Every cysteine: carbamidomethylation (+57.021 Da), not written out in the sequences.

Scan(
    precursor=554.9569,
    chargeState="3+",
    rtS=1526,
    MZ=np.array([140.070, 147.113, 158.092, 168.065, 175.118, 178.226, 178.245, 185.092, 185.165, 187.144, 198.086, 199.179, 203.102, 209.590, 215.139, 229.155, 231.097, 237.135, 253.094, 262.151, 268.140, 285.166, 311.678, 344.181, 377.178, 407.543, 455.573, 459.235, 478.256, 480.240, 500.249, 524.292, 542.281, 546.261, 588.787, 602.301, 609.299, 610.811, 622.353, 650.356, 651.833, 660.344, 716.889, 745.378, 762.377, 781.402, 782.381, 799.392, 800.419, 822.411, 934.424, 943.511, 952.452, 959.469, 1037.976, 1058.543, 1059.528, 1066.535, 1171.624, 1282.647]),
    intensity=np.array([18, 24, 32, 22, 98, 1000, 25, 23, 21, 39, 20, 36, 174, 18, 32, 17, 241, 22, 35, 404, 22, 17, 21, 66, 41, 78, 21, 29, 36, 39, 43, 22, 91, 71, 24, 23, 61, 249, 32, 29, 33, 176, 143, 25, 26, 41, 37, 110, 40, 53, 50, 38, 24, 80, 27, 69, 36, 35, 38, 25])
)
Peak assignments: [(175.118, "y1"), (262.151, "y2"), (377.178, "y3"), (799.392, "y7"), (478.256, "y8^2"), (542.281, "y9^2"), (610.811, "y10^2"), (660.344, "y11^2"), (716.889, "y12^2"), (781.402, "y13^2"), (231.097, "b2"), (344.181, "b3"), (158.092, "y1-NH3"), (1066.535, "y9-NH3"), (602.301, "y10-NH3^2"), (651.833, "y11-NH3^2"), (943.511, "b8-H2O"), (203.102, "a2"), (237.135, "internal VH"), (285.166, "internal QR")]
Proposed peptide: TEIVHQRPPIDDSR (almost certain)
Modifications: none | Precursor error: +0.2 ppm | Matched intensity: 47% | Backbone bonds with an ion: 10 of 13 | Measured neutral mass: 1661.849 Da | Order not shown by the fragments: P8-D11

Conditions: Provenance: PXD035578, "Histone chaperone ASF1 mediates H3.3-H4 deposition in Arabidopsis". Sample species: Arabidopsis thaliana. Sample details: strain: Col-0; method: IP-MS, 140 min gradient, Orbitrap. The protease used was trypsin. Dissociation method: HCD.